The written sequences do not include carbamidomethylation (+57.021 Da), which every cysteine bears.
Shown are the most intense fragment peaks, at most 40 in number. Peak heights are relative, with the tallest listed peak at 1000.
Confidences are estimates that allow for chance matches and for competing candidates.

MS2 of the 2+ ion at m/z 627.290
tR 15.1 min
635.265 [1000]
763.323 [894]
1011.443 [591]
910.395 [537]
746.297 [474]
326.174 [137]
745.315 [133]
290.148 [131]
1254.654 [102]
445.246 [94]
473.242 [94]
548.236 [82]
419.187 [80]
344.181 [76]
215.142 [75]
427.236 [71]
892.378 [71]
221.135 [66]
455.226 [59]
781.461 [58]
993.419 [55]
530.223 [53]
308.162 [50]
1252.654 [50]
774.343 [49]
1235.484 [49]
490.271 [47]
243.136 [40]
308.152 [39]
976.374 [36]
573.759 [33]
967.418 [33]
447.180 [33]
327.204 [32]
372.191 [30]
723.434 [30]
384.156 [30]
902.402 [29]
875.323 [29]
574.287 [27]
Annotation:
290.148	y2
419.187	y3
548.236	y4
635.265	y5
763.323	y6
910.395	y7
1011.443	y8
243.136	b2
344.181	b3
530.223	y4-18
745.315	y6-18
746.297	y6-17
892.378	y7-18
993.419	y8-18
326.174	b3-18
473.242	b4-18
215.142	a2
490.271	internal LTFQ
Best candidate: ELTFQSEEDR - confident
Modifications: none; Chemical formula: C52H80N14O22; Theoretical neutral mass: 1252.5572 Da; Matched intensity: 82%; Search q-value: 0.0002; Residues whose order the peaks leave open: E1-L2, D9-R10

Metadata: The digestion used trypsin. Instrument = timsTOF Pro.